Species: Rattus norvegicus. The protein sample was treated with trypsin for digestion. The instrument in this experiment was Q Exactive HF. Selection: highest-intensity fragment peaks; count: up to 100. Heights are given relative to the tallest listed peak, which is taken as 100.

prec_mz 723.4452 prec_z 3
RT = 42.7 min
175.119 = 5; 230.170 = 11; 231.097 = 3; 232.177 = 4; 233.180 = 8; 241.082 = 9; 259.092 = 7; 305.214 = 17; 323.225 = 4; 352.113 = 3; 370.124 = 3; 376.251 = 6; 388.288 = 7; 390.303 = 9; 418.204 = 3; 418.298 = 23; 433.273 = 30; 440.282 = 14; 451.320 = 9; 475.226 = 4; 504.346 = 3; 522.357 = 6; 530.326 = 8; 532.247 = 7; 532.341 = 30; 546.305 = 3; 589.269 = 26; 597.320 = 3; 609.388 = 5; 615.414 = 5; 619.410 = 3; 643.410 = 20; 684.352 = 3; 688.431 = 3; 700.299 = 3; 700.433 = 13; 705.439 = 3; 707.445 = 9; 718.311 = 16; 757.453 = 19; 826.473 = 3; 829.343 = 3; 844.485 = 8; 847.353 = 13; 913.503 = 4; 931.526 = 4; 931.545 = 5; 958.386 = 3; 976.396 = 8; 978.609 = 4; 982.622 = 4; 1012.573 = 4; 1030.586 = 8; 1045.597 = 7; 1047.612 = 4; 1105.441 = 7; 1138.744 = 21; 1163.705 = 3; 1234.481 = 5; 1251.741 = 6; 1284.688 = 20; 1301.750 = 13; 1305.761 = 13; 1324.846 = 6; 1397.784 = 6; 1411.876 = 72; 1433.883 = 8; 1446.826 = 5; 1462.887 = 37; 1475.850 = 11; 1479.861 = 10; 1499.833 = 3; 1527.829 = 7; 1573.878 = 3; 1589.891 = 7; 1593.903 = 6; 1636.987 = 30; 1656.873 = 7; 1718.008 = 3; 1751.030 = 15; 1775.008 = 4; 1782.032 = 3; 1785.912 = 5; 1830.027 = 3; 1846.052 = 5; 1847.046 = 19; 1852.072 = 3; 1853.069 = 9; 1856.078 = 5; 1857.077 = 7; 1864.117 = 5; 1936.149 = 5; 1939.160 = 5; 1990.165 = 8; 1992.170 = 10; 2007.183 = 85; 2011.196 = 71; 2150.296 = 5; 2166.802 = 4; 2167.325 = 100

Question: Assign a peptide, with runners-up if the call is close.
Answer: (+304.21)-INPQSSVK(+304.21)PSAK(+304.21) (99%)

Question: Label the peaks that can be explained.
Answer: 305.214 = intact tag, 390.303 = a1, 418.298 = b1, 451.320 = y1, 504.346 = a2, 522.357 = y2, 532.341 = b2, 609.388 = y3, 619.410 = y6²⁺, 688.431 = y4-H2O, 757.453 = b4, 826.473 = b5-H2O, 844.485 = b5, 913.503 = b6-H2O, 931.526 = b6, 1012.573 = b7-H2O, 1030.586 = b7, 1138.744 = y5, 1324.846 = y7, 1411.876 = y8, 1462.887 = b8, 1636.987 = y10, 1718.008 = b11, 1751.030 = y11

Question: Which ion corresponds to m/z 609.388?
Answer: The peak at m/z 609.388 is assigned to y3, which represents the last 3 residues (SAK), charge 1+.